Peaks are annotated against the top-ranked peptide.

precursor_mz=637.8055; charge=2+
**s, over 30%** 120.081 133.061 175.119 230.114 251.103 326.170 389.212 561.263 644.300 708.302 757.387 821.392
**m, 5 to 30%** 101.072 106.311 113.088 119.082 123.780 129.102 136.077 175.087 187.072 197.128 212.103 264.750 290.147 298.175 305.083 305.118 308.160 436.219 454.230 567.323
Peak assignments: 101.072 immonium Q; 175.119 y(1)+; 197.128 a(2)+; 212.103 internal-TQ-H2O; 230.114 internal-TQ; 290.147 y(2)+; 298.175 a(3)+; 308.160 b(3)-H2O+; 326.170 b(3)+; 389.212 y(3)+; 436.219 b(4)-H2O+; 454.230 b(4)+; 561.263 y(5)+; 567.323 b(5)+; 644.300 y(6)-CH4SO+; 708.302 y(6)+; 757.387 y(7)-CH4SO+; 821.392 y(7)+
Potential peptides:
  (pyro)-QITQLM(ox)GDVDR: confident
Elemental formula: C52H87N15O20S
Error: -0.6 ppm
Backbone bonds with an ion: 7 of 10
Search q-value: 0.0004
Species: Sordaria macrospora

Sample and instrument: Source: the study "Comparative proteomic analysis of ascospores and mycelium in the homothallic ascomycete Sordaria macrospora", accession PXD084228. The sample derives from Sordaria macrospora. Sample details: genotype: wild type; medium: SWG medium. Proteolytic enzyme: trypsin. Instrument and fragmentation method: Q Exactive HF, HCD.